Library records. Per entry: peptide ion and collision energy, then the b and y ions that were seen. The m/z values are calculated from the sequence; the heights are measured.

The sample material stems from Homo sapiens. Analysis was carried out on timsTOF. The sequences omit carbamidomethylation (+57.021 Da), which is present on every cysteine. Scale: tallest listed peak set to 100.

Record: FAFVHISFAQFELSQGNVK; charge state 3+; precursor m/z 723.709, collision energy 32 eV
mz:360.224 int:49 <y3>, mz:511.269 int:100 <y9 2+>, mz:574.798 int:44 <b10 2+>, mz:602.309 int:38 <b5>, mz:632.336 int:31 <y6>,
mz:712.854 int:26 <b12 2+>, mz:715.393 int:43 <b6>, mz:745.420 int:37 <y7>, mz:802.425 int:18 <b7>, mz:852.939 int:44 <y15 2+>,
mz:874.463 int:33 <y8>, mz:1020.530 int:34 <b9>, mz:1021.531 int:38 <y9>, mz:1148.589 int:17 <b10>, mz:1149.590 int:90 <y10>

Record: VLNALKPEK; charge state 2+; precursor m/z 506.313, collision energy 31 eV
mz:373.208 int:89 <y3>, mz:398.240 int:23 <b4>, mz:501.303 int:46 <y4>, mz:614.387 int:47 <y5>, mz:685.424 int:27 <y6>,
mz:799.467 int:100 <y7>, mz:912.551 int:49 <y8>

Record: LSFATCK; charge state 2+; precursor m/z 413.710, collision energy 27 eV
mz:307.143 int:5 <y2>, mz:408.191 int:7 <y3>, mz:479.228 int:3 <y4>, mz:626.297 int:13 <y5>, mz:680.307 int:100 <b6>,
mz:713.329 int:6 <y6>

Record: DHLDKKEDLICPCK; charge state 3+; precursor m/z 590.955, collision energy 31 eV
mz:366.177 int:69 <b3>, mz:369.201 int:46 <b6 2+>, mz:404.196 int:43 <y3>, mz:433.722 int:58 <b7 2+>, mz:481.204 int:47 <b4>,
mz:491.235 int:70 <b8 2+>, mz:547.777 int:73 <b9 2+>, mz:564.227 int:59 <y4>, mz:581.783 int:59 <y9 2+>, mz:604.320 int:85 <b10 2+>,
mz:645.831 int:63 <y10 2+>, mz:677.311 int:28 <y5>, mz:684.335 int:32 <b11 2+>, mz:703.344 int:100 <y11 2+>, mz:732.861 int:80 <b12 2+>,
mz:737.394 int:57 <b6>, mz:790.395 int:53 <y6>, mz:812.877 int:48 <b13 2+>, mz:905.422 int:27 <y7>, mz:981.464 int:20 <b8>

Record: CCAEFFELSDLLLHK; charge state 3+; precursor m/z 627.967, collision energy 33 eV
mz:321.069 int:94 <b2>, mz:397.256 int:86 <y3>, mz:521.148 int:61 <b4>, mz:534.308 int:92 <y9 2+>, mz:668.217 int:100 <b5>,
mz:738.451 int:24 <y6>, mz:825.483 int:74 <y7>, mz:938.567 int:26 <y8>, mz:944.328 int:32 <b7>, mz:1067.609 int:34 <y9>

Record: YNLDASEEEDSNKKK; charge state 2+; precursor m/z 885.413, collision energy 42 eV
mz:278.114 int:100 <b2>, mz:922.379 int:34 <b8>, mz:977.490 int:53 <y8>, mz:1106.532 int:35 <y9>, mz:1193.564 int:82 <y10>

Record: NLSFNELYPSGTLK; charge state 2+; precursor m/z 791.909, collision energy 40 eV
mz:260.197 int:28 <y2>, mz:315.166 int:17 <b3>, mz:418.266 int:19 <y4>, mz:505.298 int:15 <y5>, mz:576.278 int:15 <b5>,
mz:602.351 int:100 <y6>, mz:705.320 int:39 <b6>, mz:765.414 int:21 <y7>, mz:818.404 int:19 <b7>, mz:878.498 int:32 <y8>,
mz:981.468 int:21 <b8>, mz:1007.541 int:19 <y9>, mz:1121.584 int:6 <y10>, mz:1268.652 int:12 <y11>, mz:1355.684 int:3 <y12>

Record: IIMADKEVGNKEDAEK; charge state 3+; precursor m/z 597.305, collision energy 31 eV
mz:227.175 int:41 <b2>, mz:276.155 int:36 <y2>, mz:347.193 int:50 <y3>, mz:417.204 int:21 <y7 2+>, mz:462.219 int:22 <y4>,
mz:495.249 int:32 <y9 2+>, mz:591.262 int:32 <y5>, mz:623.817 int:26 <y11 2+>, mz:681.331 int:54 <y12 2+>, mz:716.849 int:56 <y13 2+>,
mz:719.357 int:40 <y6>, mz:782.370 int:100 <y14 2+>, mz:801.417 int:24 <b7>, mz:833.400 int:25 <y7>, mz:838.912 int:87 <y15 2+>,
mz:890.421 int:71 <y8>, mz:900.486 int:35 <b8>, mz:989.490 int:12 <y9>, mz:1118.532 int:44 <y10>

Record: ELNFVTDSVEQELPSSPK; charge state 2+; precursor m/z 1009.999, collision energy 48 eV
mz:357.177 int:48 <b3>, mz:504.245 int:20 <b4>, mz:515.282 int:57 <y5>, mz:603.314 int:40 <b5>, mz:628.366 int:68 <y6>,
mz:757.409 int:100 <y7>, mz:819.388 int:82 <b7>, mz:885.468 int:15 <y8>, mz:1005.489 int:72 <b9>, mz:1014.510 int:41 <y9>,
mz:1515.754 int:50 <y14>

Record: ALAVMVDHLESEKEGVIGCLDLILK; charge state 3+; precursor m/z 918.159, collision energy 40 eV
mz:256.166 int:73 <b3>, mz:260.197 int:24 <y2>, mz:373.281 int:56 <y3>, mz:486.274 int:36 <b5>, mz:486.365 int:99 <y4>,
mz:714.476 int:41 <y6>, mz:776.887 int:78 <b14 2+>, mz:805.398 int:78 <b15 2+>, mz:854.932 int:85 <b16 2+>, mz:911.474 int:100 <b17 2+>,
mz:931.528 int:97 <y8>, mz:939.985 int:55 <b18 2+>, mz:958.524 int:43 <y17 2+>, mz:1020.000 int:77 <b19 2+>, mz:1027.054 int:74 <y18 2+>,
mz:1044.612 int:53 <y9>, mz:1079.555 int:21 <b10>, mz:1084.567 int:46 <y19 2+>, mz:1134.056 int:77 <b21 2+>, mz:1190.598 int:81 <b22 2+>,
mz:1199.621 int:50 <y21 2+>, mz:1200.702 int:47 <y11>, mz:1249.156 int:80 <y22 2+>, mz:1295.630 int:98 <b12>, mz:1329.745 int:44 <y12>,
mz:1423.725 int:78 <b13>

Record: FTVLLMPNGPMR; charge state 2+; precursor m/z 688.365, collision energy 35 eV
mz:348.192 int:53 <b3>, mz:460.234 int:43 <y4>, mz:461.276 int:37 <b4>, mz:574.277 int:63 <y5>, mz:574.360 int:24 <b5>,
mz:671.329 int:100 <y6>, mz:705.400 int:77 <b6>, mz:802.370 int:36 <y7>, mz:915.454 int:60 <y8>, mz:916.496 int:37 <b8>,
mz:1028.538 int:25 <y9>, mz:1127.606 int:23 <y10>

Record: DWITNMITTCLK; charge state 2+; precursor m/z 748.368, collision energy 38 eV
mz:302.114 int:39 <b2>, mz:516.245 int:36 <b4>, mz:521.275 int:71 <y4>, mz:622.323 int:49 <y5>, mz:735.407 int:100 <y6>,
mz:761.329 int:59 <b6>, mz:866.447 int:45 <y7>, mz:980.490 int:73 <y8>, mz:1081.538 int:37 <y9>, mz:1194.622 int:36 <y10>

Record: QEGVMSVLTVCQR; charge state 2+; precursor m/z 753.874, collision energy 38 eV
mz:258.108 int:27 <b2>, mz:414.198 int:65 <b4>, mz:562.277 int:58 <y4>, mz:632.271 int:58 <b6>, mz:663.324 int:67 <y5>,
mz:776.408 int:100 <y6>, mz:962.509 int:51 <y8>, mz:1249.639 int:65 <y11>

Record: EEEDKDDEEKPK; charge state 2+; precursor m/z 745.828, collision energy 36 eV
mz:372.261 int:72 <y3>, mz:631.257 int:56 <b5>, mz:746.284 int:48 <b6>, mz:860.400 int:100 <y7>, mz:1103.521 int:46 <y9>,
mz:1119.396 int:30 <b9>